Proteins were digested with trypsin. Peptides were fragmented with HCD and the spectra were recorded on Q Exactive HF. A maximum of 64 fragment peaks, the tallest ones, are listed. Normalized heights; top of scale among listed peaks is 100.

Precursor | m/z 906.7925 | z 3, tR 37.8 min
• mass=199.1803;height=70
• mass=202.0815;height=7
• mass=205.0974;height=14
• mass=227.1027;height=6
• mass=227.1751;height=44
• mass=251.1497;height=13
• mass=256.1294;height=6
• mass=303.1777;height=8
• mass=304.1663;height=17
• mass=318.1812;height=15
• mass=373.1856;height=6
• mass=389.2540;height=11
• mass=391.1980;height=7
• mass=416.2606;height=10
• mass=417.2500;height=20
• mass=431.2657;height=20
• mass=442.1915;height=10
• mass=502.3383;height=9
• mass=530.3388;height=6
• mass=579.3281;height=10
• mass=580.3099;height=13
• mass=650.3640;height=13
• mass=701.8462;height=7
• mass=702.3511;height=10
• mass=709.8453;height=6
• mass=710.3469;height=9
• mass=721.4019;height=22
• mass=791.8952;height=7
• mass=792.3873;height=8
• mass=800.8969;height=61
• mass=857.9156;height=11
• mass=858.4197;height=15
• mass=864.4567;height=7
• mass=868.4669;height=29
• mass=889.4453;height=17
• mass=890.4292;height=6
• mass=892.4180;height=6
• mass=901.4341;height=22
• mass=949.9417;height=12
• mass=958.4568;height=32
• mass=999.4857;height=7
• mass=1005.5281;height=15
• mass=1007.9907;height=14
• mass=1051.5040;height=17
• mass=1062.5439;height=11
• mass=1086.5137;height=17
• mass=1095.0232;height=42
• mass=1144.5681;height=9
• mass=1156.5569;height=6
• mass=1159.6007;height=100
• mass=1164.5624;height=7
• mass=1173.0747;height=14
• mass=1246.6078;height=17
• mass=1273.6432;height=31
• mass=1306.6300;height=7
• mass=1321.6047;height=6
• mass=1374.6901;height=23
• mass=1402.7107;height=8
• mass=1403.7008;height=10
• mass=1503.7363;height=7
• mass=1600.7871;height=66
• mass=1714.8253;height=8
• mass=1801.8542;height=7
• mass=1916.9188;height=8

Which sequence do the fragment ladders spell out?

In neutral form, the 3+ precursor at m/z 906.7925 has a mass of 2717.356 Da.

y ladder, read from the C-terminal end, beginning with water plus a proton (19.018):
y2 303.1777: +284.1599 = a gap, perhaps Q + R
y3 416.2606: +113.0829 = L/I
y4 579.3281: +163.0675 = Y
y5 650.3640: +71.0359 = A
y6 721.4019: +71.0379 = A
y7 868.4669: +147.0650 = F
y8 1005.5281: +137.0612 = H
y9 1062.5439: +57.0158 = G
y10 1159.6007: +97.0568 = P
y11 1273.6432: +114.0425 = N
y12 1374.6901: +101.0469 = T
y13 1503.7363: +129.0462 = E
y14 1600.7871: +97.0508 = P
y15 1714.8253: +114.0382 = N
y16 1801.8542: +87.0289 = S
From the end of the y ladder to the whole peptide (MH+): 916.51 = a gap, left open

The b-ion series, read from the N-terminus, with a start of 1.007 (one proton):
b2 227.1751: +226.1678 = a mass that would fit L/I + L/I
b4 431.2657: +204.0906 = a gap, perhaps F + G
b5 530.3388: +99.0731 = V

b 530.3388 plus y 1801.8542 differs from the neutral mass plus two protons by 387.18 = a gap, left open

So far the sequence reads [gap 226.1678][gap 204.0906]V[gap 387.18]SNPETNPGHFAAYL[gap 284.1599], with masses in place of the unread parts. L stands for leucine or isoleucine, which have the same mass.

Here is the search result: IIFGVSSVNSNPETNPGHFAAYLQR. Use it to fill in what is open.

II weighs 226.168, for the gap of 226.1678.
FG weighs 204.090, for the gap of 204.0906.
SSVN weighs 387.175, for the gap of 387.18.
QR weighs 284.160, for the gap of 284.1599.
Calculated mass 2717.356 Da; observed 2717.356 Da.

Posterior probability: 0.99
Peak assignments:
1159.6007 → y10
199.1803 → a2
1600.7871 → y14
800.8969 → y14++
227.1751 → b2
1095.0232 → y20++
958.4568 → y17++
1273.6432 → y11
868.4669 → y7
1374.6901 → y12
901.4341 → y16++
721.4019 → y6
431.2657 → b4
417.2500 → IFGV internal
1246.6078 → y23++
1051.5040 → y19++
304.1663 → FGV internal
1086.5137 → y20-NH3++
858.4197 → y15++ isotope
318.1812 → IFG internal
1005.5281 → y8
1173.0747 → y22++
1007.9907 → y18++
205.0974 → FG internal
580.3099 → y10++
650.3640 → y5
949.9417 → y17-NH3++
857.9156 → y15++
1062.5439 → y9
579.3281 → y4
416.2606 → y3
442.1915 → NPET internal
1144.5681 → y21++
502.3383 → a5
303.1777 → y2
792.3873 → y14-NH3++
1714.8253 → y15
202.0815 → NS internal
1801.8542 → y16
1164.5624 → y22-NH3++
391.1980 → FGVS internal
1503.7363 → y13
999.4857 → b19++
791.8952 → y14-H2O++
227.1027 → PE internal
530.3388 → b5
892.4180 → y16-H2O++